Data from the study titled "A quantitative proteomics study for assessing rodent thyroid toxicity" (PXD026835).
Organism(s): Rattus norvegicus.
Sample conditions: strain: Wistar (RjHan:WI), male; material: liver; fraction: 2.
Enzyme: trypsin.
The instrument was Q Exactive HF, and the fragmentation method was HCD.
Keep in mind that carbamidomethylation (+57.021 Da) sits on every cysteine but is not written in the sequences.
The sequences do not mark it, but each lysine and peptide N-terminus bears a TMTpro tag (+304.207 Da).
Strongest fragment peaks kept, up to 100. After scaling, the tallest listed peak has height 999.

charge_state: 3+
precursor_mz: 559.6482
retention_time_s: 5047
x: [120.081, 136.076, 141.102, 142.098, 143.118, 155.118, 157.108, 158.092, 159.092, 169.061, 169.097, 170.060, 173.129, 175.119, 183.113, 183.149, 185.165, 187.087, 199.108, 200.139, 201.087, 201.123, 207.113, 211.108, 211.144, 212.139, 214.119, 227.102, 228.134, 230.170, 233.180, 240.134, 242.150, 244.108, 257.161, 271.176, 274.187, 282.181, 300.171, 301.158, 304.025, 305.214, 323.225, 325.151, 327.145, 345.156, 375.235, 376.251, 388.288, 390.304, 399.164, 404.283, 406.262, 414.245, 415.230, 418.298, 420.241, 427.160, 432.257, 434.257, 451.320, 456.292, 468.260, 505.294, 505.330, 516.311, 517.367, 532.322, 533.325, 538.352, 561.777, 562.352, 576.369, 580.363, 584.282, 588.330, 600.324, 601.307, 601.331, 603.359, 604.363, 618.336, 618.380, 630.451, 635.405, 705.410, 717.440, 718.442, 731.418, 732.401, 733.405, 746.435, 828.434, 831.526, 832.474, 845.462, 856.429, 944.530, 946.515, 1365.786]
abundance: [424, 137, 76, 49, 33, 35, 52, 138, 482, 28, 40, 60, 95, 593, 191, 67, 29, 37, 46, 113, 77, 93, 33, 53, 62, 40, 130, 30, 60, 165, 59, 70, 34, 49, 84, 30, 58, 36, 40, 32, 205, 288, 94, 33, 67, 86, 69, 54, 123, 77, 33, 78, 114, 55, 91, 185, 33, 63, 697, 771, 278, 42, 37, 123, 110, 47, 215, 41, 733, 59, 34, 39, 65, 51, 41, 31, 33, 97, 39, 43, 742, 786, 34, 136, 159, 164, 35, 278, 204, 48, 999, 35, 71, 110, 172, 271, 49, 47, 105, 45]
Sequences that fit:
  EVAEVNLWGTVR (0.99)
Elemental formula: C69[13C]7H122N18[15N]2O22 | Error: +0.6 ppm | Explained intensity: 66% | Backbone bonds with an ion: 11 of 11 | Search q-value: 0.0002 | Protein's organism: Rattus norvegicus | Neutral mass: 1675.923 Da
Matched peaks: 157.108: y1-H2O; 158.092: y1-NH3; 159.092: Imm-W; 173.129: internal-TV-CO; 175.119: y1; 183.113: internal-TV-H2O; 200.139: internal-NL-CO; 201.087: internal-AE; 201.123: internal-TV; 214.119: internal-VN; 228.134: internal-NL; 244.108: internal-WG; 257.161: y2-NH3; 274.187: y2; 300.171: internal-LW; 301.158: y5-NH3^2; 305.214: whole tag; 327.145: internal-WGT-H2O; 345.156: internal-WGT; 375.235: y3; 406.262: a1; 414.245: y4-H2O; 415.230: y4-NH3; 432.257: y4; 434.257: b1; 505.330: a2; 533.325: b2; 576.369: a3; 600.324: y5-H2O; 601.307: y5-NH3; 604.363: b3; 618.336: y5; 705.410: a4; 731.418: y6; 733.405: b4; 828.434: y7-NH3; 832.474: b5; 845.462: y7; 944.530: y8; 946.515: b6